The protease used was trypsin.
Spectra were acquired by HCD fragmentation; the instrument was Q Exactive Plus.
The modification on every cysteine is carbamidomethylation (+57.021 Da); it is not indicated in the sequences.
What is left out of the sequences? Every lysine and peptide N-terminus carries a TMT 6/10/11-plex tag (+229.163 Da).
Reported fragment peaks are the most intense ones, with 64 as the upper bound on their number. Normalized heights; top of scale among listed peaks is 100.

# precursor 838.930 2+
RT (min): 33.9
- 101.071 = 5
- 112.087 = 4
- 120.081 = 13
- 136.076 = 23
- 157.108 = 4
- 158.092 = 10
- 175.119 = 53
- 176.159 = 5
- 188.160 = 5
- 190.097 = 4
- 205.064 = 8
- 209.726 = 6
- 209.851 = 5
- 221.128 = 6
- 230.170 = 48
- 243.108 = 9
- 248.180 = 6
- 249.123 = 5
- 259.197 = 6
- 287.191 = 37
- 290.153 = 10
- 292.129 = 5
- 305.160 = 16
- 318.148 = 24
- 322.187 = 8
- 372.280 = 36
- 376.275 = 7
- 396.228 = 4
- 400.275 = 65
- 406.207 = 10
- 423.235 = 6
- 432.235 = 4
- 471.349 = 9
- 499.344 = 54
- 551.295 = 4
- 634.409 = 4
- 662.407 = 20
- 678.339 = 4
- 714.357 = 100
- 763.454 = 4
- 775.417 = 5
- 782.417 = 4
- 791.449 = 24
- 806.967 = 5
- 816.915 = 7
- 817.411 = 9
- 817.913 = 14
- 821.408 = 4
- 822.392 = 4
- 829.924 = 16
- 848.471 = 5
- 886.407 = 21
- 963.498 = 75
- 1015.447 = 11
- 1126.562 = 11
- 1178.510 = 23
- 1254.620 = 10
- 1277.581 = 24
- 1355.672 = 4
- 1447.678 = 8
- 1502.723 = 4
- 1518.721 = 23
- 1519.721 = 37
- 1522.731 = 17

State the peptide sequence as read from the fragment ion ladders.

Precursor record: m/z 838.930 | charge 2+ | neutral mass 1675.845 Da.

The y ions, taken from the C-terminus, build up from water plus a proton (19.018):
y1 175.119: +156.101 = R
y2 322.187: +147.068 = F
y3 423.235: +101.048 = T
y4 551.295: +128.060 = Q
y5 714.357: +163.062 = Y
y7 886.407: +172.050 = perhaps D + G (order unknown)
y8 1015.447: +129.040 = E
y9 1178.510: +163.063 = Y
y10 1277.581: +99.071 = V
The whole peptide (MH+) lies 399.27 above the last y ion, matching perhaps A + V, or G + L/I, after taking off the terminal +229.16 (order unknown)

b ions: N-terminus first, starting mass one proton (1.007):
b1 287.191: +286.184 = G with the terminal +229.16
b2 400.275: +113.084 = L/I
b3 499.344: +99.069 = V
b4 662.407: +163.063 = Y
b5 791.449: +129.042 = E
b6 848.471: +57.022 = G
b7 963.498: +115.027 = D
b8 1126.562: +163.064 = Y
b9 1254.620: +128.058 = Q
b10 1355.672: +101.052 = T
b11 1502.723: +147.051 = F
Difference between MH+ less water and the last b ion: 156.12 = R

The matched peptide reads GIVYEGDYQTFR and has a calculated mass of 1675.841 Da. The steps do not tell L from I, so the letters chosen there are not shown by the ladders.

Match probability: 99%
Ions assigned:
714.357 → y5+
963.498 → b7+
400.275 → b2+
499.344 → b3+
175.119 → y1+
230.170 → whole tag
287.191 → b1+
372.280 → a2+
791.449 → b5+
1277.581 → y10+
1178.510 → y9+
136.076 → imm Y
886.407 → y7+
662.407 → b4+
305.160 → y2-NH3+
829.924 → parent-H2O++
120.081 → imm F
1126.562 → b8+
1015.447 → y8+
406.207 → y3-NH3+
1254.620 → b9+
158.092 → y1-NH3+
471.349 → a3+
322.187 → y2+
221.128 → int(TF-CO)
423.235 → y3+
259.197 → a1+
249.123 → int(TF)
292.129 → int(YQ)
848.471 → b6+
101.071 → imm Q
1502.723 → b11+
157.108 → y1-H2O+
551.295 → y4+
1355.672 → b10+
763.454 → a5+
112.087 → imm R-NH3
634.409 → a4+